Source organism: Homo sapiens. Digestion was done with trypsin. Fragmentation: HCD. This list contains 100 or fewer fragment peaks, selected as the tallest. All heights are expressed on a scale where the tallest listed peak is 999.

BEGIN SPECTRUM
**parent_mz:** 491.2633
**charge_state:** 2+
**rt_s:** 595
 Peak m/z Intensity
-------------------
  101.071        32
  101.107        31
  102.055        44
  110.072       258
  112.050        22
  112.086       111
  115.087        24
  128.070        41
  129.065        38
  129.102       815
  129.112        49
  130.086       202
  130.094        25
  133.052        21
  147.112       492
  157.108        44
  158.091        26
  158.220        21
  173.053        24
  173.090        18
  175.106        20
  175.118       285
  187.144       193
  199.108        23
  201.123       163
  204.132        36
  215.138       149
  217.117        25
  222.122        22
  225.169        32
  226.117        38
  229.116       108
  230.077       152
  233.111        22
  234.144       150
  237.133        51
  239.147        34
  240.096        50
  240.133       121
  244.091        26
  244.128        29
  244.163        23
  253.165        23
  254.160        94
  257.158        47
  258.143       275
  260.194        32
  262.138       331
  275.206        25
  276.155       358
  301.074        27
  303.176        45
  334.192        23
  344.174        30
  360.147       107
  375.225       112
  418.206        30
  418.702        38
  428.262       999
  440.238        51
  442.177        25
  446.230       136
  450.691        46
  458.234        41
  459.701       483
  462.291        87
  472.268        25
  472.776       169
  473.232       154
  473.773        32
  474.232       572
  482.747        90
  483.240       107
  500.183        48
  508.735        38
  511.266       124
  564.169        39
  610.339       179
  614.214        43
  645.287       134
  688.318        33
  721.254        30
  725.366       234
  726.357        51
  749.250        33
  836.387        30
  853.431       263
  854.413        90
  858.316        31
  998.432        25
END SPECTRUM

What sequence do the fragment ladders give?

The precursor at m/z 491.2633 with charge 2+ has a neutral mass of 980.512 Da.

In the y series, reading runs from the C-terminus and begins at water plus a proton (19.018):
y1 175.118: +156.100 = R
y2 303.176: +128.058 = Q
y3 440.238: +137.062 = H
y4 511.266: +71.028 = A
y5 610.339: +99.073 = V
y6 725.366: +115.027 = D
y7 853.431: +128.065 = Q
The whole peptide (MH+) lies 128.09 above the last y ion, matching K

Match = KQDVAHQR, mass (calc.) = 980.515 Da.

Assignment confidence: 0.99
Ions assigned: 175.12 = y1; 303.18 = y2; 440.24 = y3; 511.27 = y4; 610.34 = y5; 725.37 = y6; 853.43 = y7; 257.16 = b2; 157.11 = y1-H2O; 158.09 = y1-NH3; 836.39 = y7-NH3; 418.21 = y7-H2O++; 418.70 = y7-NH3++; 239.15 = b2-H2O; 240.13 = b2-NH3; 101.11 = a1; 482.75 = parent-NH3++; 101.07 = imm. Q; 110.07 = imm. H; 112.09 = imm. R-NH3; 129.11 = imm. R